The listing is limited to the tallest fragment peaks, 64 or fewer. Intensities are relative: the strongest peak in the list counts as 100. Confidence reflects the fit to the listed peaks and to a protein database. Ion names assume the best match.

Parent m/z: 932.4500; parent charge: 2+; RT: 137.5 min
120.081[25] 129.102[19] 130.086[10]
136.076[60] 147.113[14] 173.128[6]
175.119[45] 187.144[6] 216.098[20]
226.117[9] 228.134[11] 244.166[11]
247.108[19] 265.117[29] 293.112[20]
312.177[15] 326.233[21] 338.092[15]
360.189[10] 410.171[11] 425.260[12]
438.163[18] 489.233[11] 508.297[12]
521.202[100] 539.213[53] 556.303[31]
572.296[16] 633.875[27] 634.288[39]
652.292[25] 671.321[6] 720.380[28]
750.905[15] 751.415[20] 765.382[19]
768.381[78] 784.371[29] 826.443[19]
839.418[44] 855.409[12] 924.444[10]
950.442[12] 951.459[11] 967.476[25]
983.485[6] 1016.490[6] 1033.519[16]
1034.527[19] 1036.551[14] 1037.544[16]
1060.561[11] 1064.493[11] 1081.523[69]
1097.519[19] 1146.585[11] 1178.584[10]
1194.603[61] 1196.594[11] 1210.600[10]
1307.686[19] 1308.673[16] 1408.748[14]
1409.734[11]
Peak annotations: immonium Y at 136.076, y1 at 175.119, int. LN at 228.134, a2 at 265.117, b2 at 293.112, y2 at 312.177, y3 at 425.260, b3-18 at 438.163, b4-18 at 539.213, y4 at 556.303, b5-18 at 652.292, y5 at 671.321, b6-18 at 765.382, y6 at 768.381, y7 at 839.418, y8-17 at 950.442, y8 at 967.476, y9-17 at 1064.493, y9 at 1081.523, y10 at 1194.603, y11 at 1307.686, y12 at 1408.748
Best candidate: Q[Deamidated]YYTLLNQAPDMLHR - 99%
Mods: deamidation on Q1 | Elemental formula: C83H126N22O25S | Calculated mass: 1862.8985 Da | Bond coverage: 13 of 14 | Protein: Ras GTPase-activating protein-binding protein 1 (G3BP1, Q13283) | Position in protein: 18-32 | Organism: Homo sapiens | Stretches of unproven order: Q1-Y2

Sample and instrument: Derived from Homo sapiens. Sample conditions: run type: fraction series; strain: HEK293; material: cells; dose: 250 µg peptide; fraction: 06. Cleavage enzyme: trypsin. For these spectra the fragmentation method was HCD.